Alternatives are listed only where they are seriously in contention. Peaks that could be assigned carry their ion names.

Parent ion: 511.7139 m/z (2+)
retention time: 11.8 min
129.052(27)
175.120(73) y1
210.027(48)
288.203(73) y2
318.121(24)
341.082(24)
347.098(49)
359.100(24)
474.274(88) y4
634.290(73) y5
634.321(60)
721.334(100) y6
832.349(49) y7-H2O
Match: GDESC[Carbamidomethyl]GELR, 99%
Mods: carbamidomethylation on C5 | Molecular formula: C38H63N13O18S | Precursor error: -0.2 ppm | Bond coverage: 5 of 8 | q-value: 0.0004 | Precursor neutral mass: 1021.413 Da | Order taken from the database: G1-E3, G6-E7

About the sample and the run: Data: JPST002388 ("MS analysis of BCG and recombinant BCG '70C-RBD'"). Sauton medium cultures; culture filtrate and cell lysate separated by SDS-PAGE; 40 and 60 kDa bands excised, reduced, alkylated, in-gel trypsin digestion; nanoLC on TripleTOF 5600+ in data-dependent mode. Recorded for this sample: organism: Mycobacterium bovis BCG; medium: Sauton medium; extract: SDS-PAGE gel band, in-gel trypsin digest. The peptides result from digestion with trypsin. Which instrument? TripleTOF 5600.